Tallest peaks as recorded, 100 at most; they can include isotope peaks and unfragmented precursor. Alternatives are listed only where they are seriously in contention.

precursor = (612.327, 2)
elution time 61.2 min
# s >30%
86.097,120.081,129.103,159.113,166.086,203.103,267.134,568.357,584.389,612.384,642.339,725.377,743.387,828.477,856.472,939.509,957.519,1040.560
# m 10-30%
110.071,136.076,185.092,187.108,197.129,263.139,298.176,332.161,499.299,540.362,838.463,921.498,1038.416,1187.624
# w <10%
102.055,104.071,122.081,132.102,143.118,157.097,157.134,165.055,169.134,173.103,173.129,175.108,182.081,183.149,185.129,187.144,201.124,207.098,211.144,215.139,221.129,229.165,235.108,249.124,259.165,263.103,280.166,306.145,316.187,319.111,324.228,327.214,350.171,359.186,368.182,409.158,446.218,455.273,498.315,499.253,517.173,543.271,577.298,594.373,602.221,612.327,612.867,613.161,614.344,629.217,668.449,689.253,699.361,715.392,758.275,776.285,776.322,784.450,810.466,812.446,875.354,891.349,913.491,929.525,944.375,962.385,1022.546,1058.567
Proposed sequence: RAMSPVTITTF (99%)
PTMs: none | Molecular formula: C54H90N14O16S | Explained intensity: 59% | Backbone bonds with an ion: 8 of 10 | Taxon: Homo sapiens | Observed mass: 1222.639 Da | Order not fixed by the main ion series: R1-M3
Fragment matches: y1 = 166.086, y2 = 267.134, y3 = 368.182, b3 = 359.186, b4 = 446.218, b5 = 543.271, b6 = 642.339, b7 = 743.387, b8 = 856.472, b9 = 957.519, b10 = 1058.567, y2-H2O = 249.124, y3-H2O = 350.171, b7-H2O = 725.377, b8-H2O = 838.463, b9-H2O = 939.509, b10-H2O = 1040.560, a6 = 614.344, a7 = 715.392, a8 = 828.477, a9 = 929.525, precursor++ = 612.327, int(SP-CO) = 157.097, int(PV-CO) = 169.134, int(VT-CO) = 173.129, int(TT-CO) = 175.108, int(SP) = 185.092, int(TI-CO) = 187.144, int(PV) = 197.129, int(VT) = 201.124, int(TT) = 203.103, int(TI) = 215.139, int(PVT-H2O) = 280.166, int(PVT) = 298.176, int(TIT) = 316.187, Imm-L/I = 86.097, Imm-F = 120.081
Likely co-fragmented peptide: SVFDSDHSSPF (2+, m/z 612.76): b2 = 187.108, y2 = 263.139, y7 = 776.322, b8 = 875.354, y8 = 891.349, b9 = 962.385, y9 = 1038.416

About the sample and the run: Species listed for the study: Homo sapiens and Human immunodeficiency virus 1. HLA class I-peptide complexes immunoprecipitated with W6/32 from infected cells, acid-eluted, RP-HPLC pre-fractionated into odd/even pools; nanoLC C18 60 min gradient, Q Exactive HF-X DDA, HCD. Conditions of this sample: strain: CD4.221-C*12:02; material: B lymphoblastoid cells; treatment: HIV-1 NL4-3 PolV472A infection; genotype: virus Pol V472A mutant; time: 3 days post infection; extract: HLA class I peptides (W6/32 immunoprecipitation); fraction: even fraction pool. The experiment did not involve protease digestion of the sample.